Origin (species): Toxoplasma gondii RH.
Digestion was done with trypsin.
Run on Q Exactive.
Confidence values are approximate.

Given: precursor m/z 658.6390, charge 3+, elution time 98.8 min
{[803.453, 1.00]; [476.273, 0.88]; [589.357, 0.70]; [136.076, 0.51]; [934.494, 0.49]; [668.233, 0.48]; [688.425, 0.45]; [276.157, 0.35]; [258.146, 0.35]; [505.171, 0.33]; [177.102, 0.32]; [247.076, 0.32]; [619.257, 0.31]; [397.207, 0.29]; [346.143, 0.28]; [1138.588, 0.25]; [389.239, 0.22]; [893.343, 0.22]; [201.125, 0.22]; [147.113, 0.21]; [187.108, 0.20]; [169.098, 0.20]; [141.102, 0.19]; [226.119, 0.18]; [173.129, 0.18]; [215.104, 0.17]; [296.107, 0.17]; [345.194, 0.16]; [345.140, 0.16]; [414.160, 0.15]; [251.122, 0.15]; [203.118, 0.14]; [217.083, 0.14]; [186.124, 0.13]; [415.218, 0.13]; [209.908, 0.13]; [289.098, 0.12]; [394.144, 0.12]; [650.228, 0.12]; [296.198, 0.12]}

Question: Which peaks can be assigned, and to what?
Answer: 147.113 = y1; 276.157 = y2; 389.239 = y3; 476.273 = y4; 589.357 = y5; 688.425 = y6; 803.453 = y7; 934.494 = y8; 1138.588 = y10; 217.083 = b2; 345.140 = b3; 505.171 = b4; 668.233 = b5; 893.343 = b8; 258.146 = y2-H2O; 650.228 = b5-H2O; 141.102 = int PA-CO; 169.098 = int PA; 173.129 = int IS-CO; 187.108 = int DV-CO; 201.125 = int IS; 215.104 = int DV; 226.119 = int PAG; 247.076 = int MD; 289.098 = int QC[+57.0215]; 346.143 = int MDV; 394.144 = int FMD; 415.218 = int DVIS; 619.257 = int PAGFMD; 136.076 = immonium Y

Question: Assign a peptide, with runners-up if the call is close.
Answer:
#1 TDQC[+57.0215]YPAGFMDVISIEK (confidence 0.99)

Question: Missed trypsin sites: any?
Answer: Count: 0.

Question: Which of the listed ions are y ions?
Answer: y1, y2, y3, y4, y5, y6, y7, y8 and y10.